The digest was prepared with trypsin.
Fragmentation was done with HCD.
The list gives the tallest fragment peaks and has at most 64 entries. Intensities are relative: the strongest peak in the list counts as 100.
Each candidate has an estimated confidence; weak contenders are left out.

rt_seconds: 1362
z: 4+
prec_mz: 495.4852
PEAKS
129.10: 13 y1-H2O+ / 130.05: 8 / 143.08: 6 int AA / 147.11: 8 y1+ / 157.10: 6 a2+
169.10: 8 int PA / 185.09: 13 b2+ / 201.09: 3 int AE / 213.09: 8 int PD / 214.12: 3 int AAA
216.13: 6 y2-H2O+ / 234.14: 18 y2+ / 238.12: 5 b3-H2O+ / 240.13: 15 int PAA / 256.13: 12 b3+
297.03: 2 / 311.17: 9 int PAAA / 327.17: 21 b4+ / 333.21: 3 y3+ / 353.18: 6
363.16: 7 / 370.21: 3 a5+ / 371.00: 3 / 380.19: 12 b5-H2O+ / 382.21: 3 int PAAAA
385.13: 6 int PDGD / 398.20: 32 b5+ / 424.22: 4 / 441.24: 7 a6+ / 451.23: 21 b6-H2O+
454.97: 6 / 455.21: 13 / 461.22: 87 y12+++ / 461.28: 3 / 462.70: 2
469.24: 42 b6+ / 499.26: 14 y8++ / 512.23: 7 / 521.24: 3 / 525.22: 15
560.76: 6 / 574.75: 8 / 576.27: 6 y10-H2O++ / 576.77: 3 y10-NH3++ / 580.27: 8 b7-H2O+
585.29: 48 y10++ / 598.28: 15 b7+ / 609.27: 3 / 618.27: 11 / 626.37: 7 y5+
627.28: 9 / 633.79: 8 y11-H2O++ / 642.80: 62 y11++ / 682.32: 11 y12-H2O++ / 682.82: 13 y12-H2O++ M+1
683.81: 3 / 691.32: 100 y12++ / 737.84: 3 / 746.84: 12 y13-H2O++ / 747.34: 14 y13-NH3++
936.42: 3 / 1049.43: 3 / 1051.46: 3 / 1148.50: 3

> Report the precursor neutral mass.
1977.912 Da, where the mass equals 4 times (m/z − 1.00728).

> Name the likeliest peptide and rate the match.
- SPAAAAEPDGDQQDRHVSK	confident

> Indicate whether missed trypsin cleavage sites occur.
1 (after R15).

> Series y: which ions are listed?
y1, y2, y3, y5, y8, y10, y11 and y12.